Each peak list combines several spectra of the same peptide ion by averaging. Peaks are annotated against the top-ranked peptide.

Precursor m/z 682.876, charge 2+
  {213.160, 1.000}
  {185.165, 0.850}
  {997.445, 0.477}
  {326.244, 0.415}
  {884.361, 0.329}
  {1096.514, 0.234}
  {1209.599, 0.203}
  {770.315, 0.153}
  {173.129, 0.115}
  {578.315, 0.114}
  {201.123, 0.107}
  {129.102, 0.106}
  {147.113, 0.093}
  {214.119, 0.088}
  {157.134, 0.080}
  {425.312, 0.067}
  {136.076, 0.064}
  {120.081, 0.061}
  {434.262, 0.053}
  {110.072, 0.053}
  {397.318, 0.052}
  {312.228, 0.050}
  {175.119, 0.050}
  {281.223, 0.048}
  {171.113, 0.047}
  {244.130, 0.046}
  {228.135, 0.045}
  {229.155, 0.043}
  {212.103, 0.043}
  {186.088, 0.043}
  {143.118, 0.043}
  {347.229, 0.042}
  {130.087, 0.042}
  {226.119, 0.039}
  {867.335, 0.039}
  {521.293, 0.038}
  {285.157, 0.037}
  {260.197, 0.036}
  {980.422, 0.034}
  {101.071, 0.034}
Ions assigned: 147.113 [y1] | 260.197 [y2] | 347.229 [y3] | 434.262 [y4] | 521.293 [y5] | 578.315 [y6] | 213.160 [b2] | 326.244 [b3] | 425.312 [b4] | 129.102 [y1-18] | 130.087 [y1-17] | 185.165 [a2] | 397.318 [a4] | 173.129 [internal-SL-28] | 201.123 [internal-SL] | 228.135 [internal-LN] | 312.228 [internal-VLV]
Top candidate: LVLVLNC(diox)GSSSLK (almost certain, 99%)
Mods: dioxidation on C7 | Formula: C58H105N15O20S | Calculated monoisotopic mass: 1363.7381 Da | Bond coverage: 9 of 12 | Source protein: Acetate kinase (ackA, P0A6A3) | Species: Escherichia coli

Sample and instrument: Taxon: Escherichia coli. Precursor fragmentation: HCD.